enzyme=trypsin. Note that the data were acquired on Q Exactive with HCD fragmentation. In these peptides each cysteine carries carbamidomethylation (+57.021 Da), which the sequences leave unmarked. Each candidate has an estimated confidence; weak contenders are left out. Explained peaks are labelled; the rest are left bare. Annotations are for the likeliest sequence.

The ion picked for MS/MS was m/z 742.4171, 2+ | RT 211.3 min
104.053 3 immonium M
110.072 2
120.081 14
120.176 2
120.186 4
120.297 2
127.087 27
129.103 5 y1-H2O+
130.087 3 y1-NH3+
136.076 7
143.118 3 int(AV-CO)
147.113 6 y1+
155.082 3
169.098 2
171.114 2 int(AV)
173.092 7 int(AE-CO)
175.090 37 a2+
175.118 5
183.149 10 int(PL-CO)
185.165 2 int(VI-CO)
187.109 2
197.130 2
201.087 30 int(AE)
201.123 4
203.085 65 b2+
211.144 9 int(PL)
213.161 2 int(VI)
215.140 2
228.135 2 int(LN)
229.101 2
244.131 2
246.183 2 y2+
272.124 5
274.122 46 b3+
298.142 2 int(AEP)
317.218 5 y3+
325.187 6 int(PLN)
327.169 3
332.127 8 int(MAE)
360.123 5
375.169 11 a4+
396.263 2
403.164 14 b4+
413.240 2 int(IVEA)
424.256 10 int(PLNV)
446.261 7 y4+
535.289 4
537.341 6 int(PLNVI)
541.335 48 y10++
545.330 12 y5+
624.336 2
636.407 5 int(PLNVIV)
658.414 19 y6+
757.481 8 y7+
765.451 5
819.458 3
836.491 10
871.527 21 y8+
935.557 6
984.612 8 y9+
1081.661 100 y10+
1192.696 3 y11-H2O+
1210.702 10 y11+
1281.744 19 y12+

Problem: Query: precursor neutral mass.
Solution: Mass (neutral) 1482.820 Da, computed as (m/z − 1.00728) × 2.

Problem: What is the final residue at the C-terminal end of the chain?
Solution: The residue is lysine (K).

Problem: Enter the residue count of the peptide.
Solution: 14 amino acid residues.

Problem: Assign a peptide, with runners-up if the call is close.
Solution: AMAEPLNVIVEAVK (almost certain, 99%)